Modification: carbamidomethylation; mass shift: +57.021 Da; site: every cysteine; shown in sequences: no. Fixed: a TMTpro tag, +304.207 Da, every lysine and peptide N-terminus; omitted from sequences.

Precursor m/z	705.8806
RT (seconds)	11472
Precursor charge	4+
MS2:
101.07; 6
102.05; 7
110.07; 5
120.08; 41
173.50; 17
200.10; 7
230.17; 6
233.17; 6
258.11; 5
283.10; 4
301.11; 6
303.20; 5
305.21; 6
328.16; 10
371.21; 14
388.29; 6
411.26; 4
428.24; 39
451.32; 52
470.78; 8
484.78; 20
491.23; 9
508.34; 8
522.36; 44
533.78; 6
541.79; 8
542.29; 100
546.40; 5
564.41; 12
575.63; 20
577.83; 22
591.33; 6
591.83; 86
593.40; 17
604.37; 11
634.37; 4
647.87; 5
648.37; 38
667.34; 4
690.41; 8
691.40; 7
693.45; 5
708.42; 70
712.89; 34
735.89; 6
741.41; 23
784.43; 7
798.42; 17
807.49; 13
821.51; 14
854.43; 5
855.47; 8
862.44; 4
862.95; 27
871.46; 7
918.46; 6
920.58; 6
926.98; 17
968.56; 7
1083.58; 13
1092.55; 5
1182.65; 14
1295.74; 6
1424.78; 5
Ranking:
* LGEHNIDVLEGNEQFINAAK via the M+1 peak, 90%
PTMs: only the fixed ones; Molecular formula: C112[13C]14H201N29[15N]4O39; Calculated monoisotopic mass: 2818.5111 Da; Share of listed intensity explained: 66%
Assignments:
* 101.07 = immonium Q
* 102.05 = immonium E
* 110.07 = immonium H
* 120.08 = immonium F
* 258.11 = internal EQ
* 283.10 = internal EGN-18
* 301.11 = internal EGN
* 305.21 = tag ion
* 371.21 = b(4)(2+)
* 428.24 = b(5)(2+)
* 451.32 = y(1)
* 484.78 = b(6)(2+)
* 522.36 = y(2)
* 533.78 = b(7)-17(2+)
* 542.29 = b(7)(2+)
* 591.83 = b(8)(2+)
* 593.40 = y(3)
* 604.37 = b(3)
* 648.37 = b(9)(2+)
* 690.41 = y(4)-17
* 712.89 = b(10)(2+)
* 798.42 = b(12)(2+)
* 854.43 = b(13)-17(2+)
* 855.47 = b(5)
* 862.95 = b(13)(2+)
* 918.46 = b(14)-17(2+)
* 926.98 = b(14)(2+)
* 968.56 = b(6)
* 1083.58 = b(7)
* 1182.65 = b(8)
* 1295.74 = b(9)
* 1424.78 = b(10)

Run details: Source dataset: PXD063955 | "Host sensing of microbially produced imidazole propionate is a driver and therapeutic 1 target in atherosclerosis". The sample comes from Mus musculus. The proteins had been digested by trypsin. Fragmentation: HCD; instrument: Orbitrap Fusion.